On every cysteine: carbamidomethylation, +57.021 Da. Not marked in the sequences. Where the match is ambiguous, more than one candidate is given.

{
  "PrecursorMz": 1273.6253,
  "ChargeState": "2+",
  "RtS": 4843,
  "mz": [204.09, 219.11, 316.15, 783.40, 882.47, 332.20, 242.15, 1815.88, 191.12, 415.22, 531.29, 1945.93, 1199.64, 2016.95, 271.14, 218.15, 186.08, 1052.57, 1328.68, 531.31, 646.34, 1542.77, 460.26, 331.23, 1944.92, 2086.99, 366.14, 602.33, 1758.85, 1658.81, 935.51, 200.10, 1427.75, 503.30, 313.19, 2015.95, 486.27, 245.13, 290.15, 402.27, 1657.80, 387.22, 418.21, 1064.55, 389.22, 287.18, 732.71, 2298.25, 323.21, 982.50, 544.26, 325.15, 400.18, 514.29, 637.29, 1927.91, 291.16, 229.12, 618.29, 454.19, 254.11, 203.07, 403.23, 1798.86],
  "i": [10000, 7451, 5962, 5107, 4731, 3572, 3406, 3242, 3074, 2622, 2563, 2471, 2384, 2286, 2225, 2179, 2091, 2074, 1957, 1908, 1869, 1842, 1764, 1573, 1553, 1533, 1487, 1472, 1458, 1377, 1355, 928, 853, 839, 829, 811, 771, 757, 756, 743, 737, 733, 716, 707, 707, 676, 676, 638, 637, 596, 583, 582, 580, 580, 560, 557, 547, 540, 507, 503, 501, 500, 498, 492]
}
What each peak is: [(218.15, "y2"), (331.23, "y3"), (402.27, "y4"), (531.31, "y5"), (646.34, "y6"), (783.40, "y7"), (882.47, "y8"), (1052.57, "y10"), (1199.64, "y11"), (1328.68, "y12"), (1427.75, "y13"), (1542.77, "y14"), (1657.80, "y15"), (1758.85, "y16"), (1815.88, "y17"), (1944.92, "y18"), (2086.99, "y20"), (219.11, "b2"), (332.20, "b3"), (460.26, "b4"), (531.29, "b5"), (602.33, "b6"), (514.29, "y5-NH3"), (1798.86, "y17-NH3"), (1927.91, "y18-NH3"), (191.12, "a2"), (503.30, "a5"), (200.10, "QA internal"), (229.12, "VE internal"), (242.15, "IQ internal"), (271.14, "QAA internal"), (313.19, "IQA internal"), (389.22, "FIQ internal"), (400.18, "QAAE internal"), (1658.81, "y15 13C"), (1945.93, "y18 13C")]
Candidate peptides:
1. AFIQAAEGTDDVEFGIVHDEALAK	very strong, 99%
PTMs: none
Elemental formula: C113H172N28O39
Calculated monoisotopic mass: 2545.2336 Da
Precursor mass error: +0.9 ppm
Share of listed intensity explained: 65%
Cleavages seen: 20 of 23
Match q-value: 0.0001
Precursor neutral mass: 2545.236 Da

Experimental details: Enzyme used for proteolysis: trypsin. Source instrument: Q Exactive.